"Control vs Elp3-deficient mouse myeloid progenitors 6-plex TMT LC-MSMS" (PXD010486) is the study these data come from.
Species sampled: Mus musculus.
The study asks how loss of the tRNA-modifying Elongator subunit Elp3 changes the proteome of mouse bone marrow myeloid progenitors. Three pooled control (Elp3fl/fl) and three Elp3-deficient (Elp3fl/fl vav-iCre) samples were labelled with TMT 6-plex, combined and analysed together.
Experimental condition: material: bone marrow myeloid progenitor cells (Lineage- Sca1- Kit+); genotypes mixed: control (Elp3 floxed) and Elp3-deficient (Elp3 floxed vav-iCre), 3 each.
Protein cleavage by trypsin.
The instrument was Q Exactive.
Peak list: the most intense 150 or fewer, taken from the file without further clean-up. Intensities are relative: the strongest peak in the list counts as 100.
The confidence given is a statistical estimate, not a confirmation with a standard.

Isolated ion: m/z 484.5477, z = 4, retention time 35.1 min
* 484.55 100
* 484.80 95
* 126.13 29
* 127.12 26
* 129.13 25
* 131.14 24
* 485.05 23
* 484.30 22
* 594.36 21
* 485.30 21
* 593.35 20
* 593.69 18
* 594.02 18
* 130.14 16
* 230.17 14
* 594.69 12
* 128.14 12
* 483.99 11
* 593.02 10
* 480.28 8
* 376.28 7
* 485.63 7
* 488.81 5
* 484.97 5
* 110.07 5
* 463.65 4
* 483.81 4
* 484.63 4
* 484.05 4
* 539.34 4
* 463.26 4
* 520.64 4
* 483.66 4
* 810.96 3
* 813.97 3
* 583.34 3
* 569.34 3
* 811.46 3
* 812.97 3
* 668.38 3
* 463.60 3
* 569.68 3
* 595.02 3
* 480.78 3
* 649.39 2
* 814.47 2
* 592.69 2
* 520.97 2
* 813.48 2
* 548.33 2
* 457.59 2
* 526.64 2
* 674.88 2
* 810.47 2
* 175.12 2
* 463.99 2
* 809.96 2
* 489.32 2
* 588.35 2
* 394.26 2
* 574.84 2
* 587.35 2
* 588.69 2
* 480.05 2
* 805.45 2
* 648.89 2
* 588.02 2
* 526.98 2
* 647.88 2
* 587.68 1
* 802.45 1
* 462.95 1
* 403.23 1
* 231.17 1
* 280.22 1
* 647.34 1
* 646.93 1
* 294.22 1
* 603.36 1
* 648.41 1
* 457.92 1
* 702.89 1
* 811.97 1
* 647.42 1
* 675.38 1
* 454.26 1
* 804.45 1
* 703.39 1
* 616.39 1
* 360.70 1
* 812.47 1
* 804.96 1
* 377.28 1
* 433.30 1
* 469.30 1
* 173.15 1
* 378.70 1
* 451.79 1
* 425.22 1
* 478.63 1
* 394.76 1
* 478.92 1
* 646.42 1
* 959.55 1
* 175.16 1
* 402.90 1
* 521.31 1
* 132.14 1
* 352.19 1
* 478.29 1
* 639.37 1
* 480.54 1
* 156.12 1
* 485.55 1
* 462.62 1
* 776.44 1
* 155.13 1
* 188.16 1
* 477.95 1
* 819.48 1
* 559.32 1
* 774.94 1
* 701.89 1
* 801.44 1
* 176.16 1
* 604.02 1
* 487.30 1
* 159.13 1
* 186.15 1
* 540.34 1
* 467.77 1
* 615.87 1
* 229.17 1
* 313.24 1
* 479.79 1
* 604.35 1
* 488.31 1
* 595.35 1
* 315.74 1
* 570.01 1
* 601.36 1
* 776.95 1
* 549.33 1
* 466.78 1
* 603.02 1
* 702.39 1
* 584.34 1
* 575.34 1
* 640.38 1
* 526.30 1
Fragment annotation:
- 126.13: tag reporter
- 127.12: tag reporter
- 128.14: tag reporter
- 129.13: tag reporter
- 130.14: tag reporter
- 131.14: tag reporter
- 132.14: tag reporter 13C
- 230.17: intact tag
- 231.17: intact tag 13C
- 294.22: b1++
- 376.28: y1+
- 377.28: y1+ 13C
- 394.26: b3++
- 394.76: b3++ 13C
- 480.05: precursor-H2O++++
- 480.28: b5++
- 480.78: b5++ 13C
- 484.55: precursor++++
- 484.80: precursor++++ 13C
- 485.05: precursor++++ 13C2
- 485.30: precursor++++ 13C3
- 488.81: y5++
- 489.32: y5++ 13C
- 520.64: b9+++
- 520.97: b9+++ 13C
- 521.31: b9+++ 13C2
- 548.33: y3+
- 549.33: y3+ 13C
- 574.84: y7++
- 575.34: y7++ 13C
- 674.88: y9++
- 675.38: y9++ 13C
- 959.55: b5+
Ranking:
1) (+229.16)-K(+229.16)AEGDAK(+229.16)GDK(+229.16): 0.99
Theoretical neutral mass: 1934.1608 Da | Matched intensity: 58% | Bond coverage: 5 of 9 | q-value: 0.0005 | Protein: Non-histone chromosomal protein HMG-17 (Hmgn2, P09602) | Position in protein: 5-14 | Protein's organism: Mus musculus | Precursor neutral mass: 1934.162 Da | Residues whose order the peaks leave open: A2-E3, G4-D5, A6-K7, G8-D9